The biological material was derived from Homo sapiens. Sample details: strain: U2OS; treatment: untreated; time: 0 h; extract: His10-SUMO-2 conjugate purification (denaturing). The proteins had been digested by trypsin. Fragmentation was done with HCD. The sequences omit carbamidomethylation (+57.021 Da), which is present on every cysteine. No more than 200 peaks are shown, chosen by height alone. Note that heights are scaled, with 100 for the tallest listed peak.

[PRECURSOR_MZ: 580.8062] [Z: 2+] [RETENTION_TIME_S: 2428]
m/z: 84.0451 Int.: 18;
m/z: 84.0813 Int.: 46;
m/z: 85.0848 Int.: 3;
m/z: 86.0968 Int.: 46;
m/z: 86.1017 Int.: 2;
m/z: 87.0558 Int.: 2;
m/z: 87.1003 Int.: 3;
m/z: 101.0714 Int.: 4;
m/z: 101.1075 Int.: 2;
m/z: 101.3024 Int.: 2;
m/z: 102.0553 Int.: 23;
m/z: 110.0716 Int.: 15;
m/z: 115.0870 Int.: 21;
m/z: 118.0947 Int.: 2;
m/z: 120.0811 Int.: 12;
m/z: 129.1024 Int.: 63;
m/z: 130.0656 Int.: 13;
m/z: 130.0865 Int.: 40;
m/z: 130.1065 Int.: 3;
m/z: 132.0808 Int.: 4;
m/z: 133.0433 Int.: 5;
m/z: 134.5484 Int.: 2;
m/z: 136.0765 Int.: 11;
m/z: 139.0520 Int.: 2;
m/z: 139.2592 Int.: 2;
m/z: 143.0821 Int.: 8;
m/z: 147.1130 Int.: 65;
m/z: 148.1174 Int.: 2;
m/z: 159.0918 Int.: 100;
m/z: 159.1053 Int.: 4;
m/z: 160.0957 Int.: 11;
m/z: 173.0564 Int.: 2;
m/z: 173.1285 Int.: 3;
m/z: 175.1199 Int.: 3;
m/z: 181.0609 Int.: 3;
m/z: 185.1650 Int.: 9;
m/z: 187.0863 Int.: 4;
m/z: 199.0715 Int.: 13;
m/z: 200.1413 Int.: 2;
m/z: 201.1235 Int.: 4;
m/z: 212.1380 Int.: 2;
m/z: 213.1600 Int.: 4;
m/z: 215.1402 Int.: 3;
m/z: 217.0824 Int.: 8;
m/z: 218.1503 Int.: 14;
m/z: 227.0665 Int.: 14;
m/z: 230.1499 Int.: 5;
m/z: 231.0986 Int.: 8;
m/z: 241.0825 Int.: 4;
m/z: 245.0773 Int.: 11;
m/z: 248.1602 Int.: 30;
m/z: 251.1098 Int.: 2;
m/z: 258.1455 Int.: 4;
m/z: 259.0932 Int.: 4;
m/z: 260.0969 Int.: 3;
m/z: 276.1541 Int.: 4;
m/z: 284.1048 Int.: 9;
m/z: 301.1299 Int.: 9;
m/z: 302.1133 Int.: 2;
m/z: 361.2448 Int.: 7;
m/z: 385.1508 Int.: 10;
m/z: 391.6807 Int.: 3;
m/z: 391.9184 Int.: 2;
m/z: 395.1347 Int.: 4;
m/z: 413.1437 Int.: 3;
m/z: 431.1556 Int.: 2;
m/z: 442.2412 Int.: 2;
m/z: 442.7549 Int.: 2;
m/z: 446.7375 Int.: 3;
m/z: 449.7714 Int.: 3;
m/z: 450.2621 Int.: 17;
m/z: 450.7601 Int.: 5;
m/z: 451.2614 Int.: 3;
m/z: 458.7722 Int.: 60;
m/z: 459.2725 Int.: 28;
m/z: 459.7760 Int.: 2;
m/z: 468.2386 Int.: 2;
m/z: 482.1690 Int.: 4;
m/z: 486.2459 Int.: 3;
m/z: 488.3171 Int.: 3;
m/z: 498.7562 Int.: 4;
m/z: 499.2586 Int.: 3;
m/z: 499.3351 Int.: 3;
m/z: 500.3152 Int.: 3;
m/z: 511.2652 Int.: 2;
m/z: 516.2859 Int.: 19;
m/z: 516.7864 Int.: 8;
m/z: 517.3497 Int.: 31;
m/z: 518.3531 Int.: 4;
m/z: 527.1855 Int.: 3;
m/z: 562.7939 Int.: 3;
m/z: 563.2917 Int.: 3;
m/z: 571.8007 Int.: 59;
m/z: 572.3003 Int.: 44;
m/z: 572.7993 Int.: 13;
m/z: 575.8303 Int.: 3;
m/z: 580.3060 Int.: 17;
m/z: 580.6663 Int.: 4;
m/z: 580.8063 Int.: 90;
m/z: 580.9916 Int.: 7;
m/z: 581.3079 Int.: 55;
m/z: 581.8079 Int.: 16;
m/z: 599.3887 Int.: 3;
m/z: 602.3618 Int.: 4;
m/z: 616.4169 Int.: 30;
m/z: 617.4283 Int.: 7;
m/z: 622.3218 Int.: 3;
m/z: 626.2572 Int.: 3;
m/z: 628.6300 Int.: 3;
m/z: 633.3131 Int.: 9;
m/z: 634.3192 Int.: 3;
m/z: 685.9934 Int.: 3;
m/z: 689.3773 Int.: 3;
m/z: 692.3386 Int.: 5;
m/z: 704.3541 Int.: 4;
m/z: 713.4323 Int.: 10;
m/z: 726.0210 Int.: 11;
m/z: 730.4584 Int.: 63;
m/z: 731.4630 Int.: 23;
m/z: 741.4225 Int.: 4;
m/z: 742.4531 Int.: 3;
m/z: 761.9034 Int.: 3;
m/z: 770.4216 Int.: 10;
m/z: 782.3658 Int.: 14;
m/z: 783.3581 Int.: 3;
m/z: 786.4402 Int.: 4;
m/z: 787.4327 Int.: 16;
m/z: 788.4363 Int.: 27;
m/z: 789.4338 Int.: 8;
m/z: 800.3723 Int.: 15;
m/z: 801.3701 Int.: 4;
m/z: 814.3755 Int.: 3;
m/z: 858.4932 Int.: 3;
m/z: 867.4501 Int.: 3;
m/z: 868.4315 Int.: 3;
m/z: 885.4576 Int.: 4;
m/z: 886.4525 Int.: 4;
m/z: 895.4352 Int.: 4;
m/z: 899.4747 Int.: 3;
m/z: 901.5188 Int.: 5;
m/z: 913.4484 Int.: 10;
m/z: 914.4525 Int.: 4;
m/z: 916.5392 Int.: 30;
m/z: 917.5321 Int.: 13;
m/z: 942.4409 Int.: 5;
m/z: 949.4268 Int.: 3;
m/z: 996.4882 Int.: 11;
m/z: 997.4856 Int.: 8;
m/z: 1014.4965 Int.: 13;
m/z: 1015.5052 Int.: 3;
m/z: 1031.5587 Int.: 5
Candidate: EDWNVRITK, secure
Mods: none
Chemical formula: C51H81N15O16
Monoisotopic mass: 1159.5986 Da
Share of listed intensity explained: 73%
Bonds covered: 8 of 8
Residues whose order the peaks leave open: none
Fragment matches:
imm(E-H2O): 84.05
imm(K-NH3): 84.08
imm(K-NH3) M+1: 85.08
imm(L/I): 86.10
imm(N): 87.06
imm(L/I) M+1: 87.10
imm(K): 101.11
a1: 102.06
y1-H2O: 129.10
y1-NH3: 130.09
y1-H2O M+1: 130.11
y1: 147.11
y1 M+1: 148.12
imm(W): 159.09
imm(W) M+1: 160.10
int(IT): 215.14
a2: 217.08
b2-H2O: 227.07
y2-H2O: 230.15
b2: 245.08
y2: 248.16
int(WN): 301.13
int(DW): 302.11
y3: 361.24
b6-H2O²⁺: 391.68
b3-H2O: 413.14
b3: 431.16
y7-H2O²⁺: 449.77
y7-NH3²⁺: 450.26
y7-NH3²⁺ M+1: 450.76
y7-NH3²⁺ M+2: 451.26
y7²⁺: 458.77
y7²⁺ M+1: 459.27
y7²⁺ M+2: 459.78
b8-H2O²⁺: 498.76
b8-H2O²⁺ M+1: 499.26
y4-H2O: 499.34
y4-NH3: 500.32
y8²⁺: 516.29
y8²⁺ M+1: 516.79
y4: 517.35
y4 M+1: 518.35
b4-H2O: 527.19
p-H2O²⁺: 571.80
p-H2O²⁺ M+1: 572.30
p-H2O²⁺ M+2: 572.80
p²⁺: 580.81
p²⁺ M+1: 581.31
p²⁺ M+2: 581.81
y5-NH3: 599.39
y5: 616.42
b5-H2O: 626.26
y6-NH3: 713.43
y6: 730.46
y6 M+1: 731.46
b6-H2O: 782.37
b6: 800.37
b6 M+1: 801.37
a7: 885.46
b7-H2O: 895.44
b7: 913.45
b7 M+1: 914.45
y7: 916.54
b8-H2O: 996.49
b8-H2O M+1: 997.49
b8: 1014.50
b8 M+1: 1015.51
y8: 1031.56